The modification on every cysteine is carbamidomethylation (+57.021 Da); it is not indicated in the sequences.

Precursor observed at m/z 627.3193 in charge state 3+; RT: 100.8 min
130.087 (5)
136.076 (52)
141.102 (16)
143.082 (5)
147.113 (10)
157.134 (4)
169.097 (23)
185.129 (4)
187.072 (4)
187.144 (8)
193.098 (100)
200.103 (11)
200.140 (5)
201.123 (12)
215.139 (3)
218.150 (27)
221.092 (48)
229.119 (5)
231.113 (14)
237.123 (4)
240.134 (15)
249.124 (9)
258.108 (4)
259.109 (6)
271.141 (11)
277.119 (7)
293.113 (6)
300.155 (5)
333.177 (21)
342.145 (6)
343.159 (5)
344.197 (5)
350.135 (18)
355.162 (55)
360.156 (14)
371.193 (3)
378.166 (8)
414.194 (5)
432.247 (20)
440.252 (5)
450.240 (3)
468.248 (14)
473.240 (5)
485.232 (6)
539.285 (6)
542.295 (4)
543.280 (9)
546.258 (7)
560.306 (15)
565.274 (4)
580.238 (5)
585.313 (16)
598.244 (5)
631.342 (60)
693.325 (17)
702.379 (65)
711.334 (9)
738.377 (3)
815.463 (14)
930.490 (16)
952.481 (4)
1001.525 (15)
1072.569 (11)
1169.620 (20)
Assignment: GYEFTLPAADLAAQVDAK, confident
Mods: none
Precursor error: -0.1 ppm
Bonds covered: 14 of 17
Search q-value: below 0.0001
Protein: Trigger factor (tig, A1B0F4)
Protein positions: 14-31
Species: Paracoccus denitrificans
Precursor neutral mass: 1878.936 Da
Matched peaks: 130.087: y1-NH3, 136.076: immonium Y, 141.102: internal PA-CO, 143.082: internal AA, 147.113: y1, 157.134: internal LA-CO, 169.097: internal PA, 185.129: internal LA, 187.072: internal AD, 187.144: internal TL-CO, 193.098: a2, 200.103: internal AQ, 200.140: y2-H2O, 201.123: y2-NH3, 215.139: internal TL, 218.150: y2, 221.092: b2, 229.119: internal DL, 231.113: internal FT-H2O, 240.134: internal PAA, 249.124: internal FT, 258.108: internal AAD, 259.109: internal EF-H2O, 271.141: internal AAQ, 277.119: internal EF, 293.113: internal YE, 300.155: internal ADL, 333.177: y3, 350.135: b3, 355.162: internal PAAD, 360.156: internal EFT-H2O, 371.193: internal AADL, 378.166: internal EFT, 432.247: y4, 468.248: internal PAADL, 539.285: internal PAADLA, 542.295: y5-H2O, 543.280: y5-NH3, 560.306: y5, 580.238: b5-H2O, 585.313: y12(2+), 631.342: y6, 693.325: b6-H2O, 702.379: y7, 711.334: b6, 815.463: y8, 930.490: y9, 1001.525: y10, 1072.569: y11, 1169.620: y12

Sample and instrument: The sample material stems from Paracoccus denitrificans PD1222. enzyme=trypsin. Instrument used: Q Exactive.